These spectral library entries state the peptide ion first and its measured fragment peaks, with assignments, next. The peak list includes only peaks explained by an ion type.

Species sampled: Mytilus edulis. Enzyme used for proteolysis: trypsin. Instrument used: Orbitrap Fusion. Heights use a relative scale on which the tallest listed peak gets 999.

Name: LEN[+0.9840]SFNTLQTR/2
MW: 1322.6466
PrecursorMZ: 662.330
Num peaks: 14
120.081 129 immonium F
175.120 148 y1
215.140 697 a2
243.134 422 b2
276.167 116 y2
358.162 141 b3
404.225 276 y3
517.311 274 y4
618.352 176 y5
732.401 830 y6
879.468 200 y7
966.501 422 y8
1081.531 999 y9
1210.572 199 y10
Probability correct: 99%

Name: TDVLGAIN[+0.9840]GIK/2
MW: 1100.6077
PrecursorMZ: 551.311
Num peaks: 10
147.113 80 y1
189.087 128 a2
217.083 803 b2
316.152 552 b3
317.219 382 y3
432.248 471 y4
545.336 197 y5
673.392 999 y7
786.474 573 y8
885.542 208 y9
Probability correct: 99%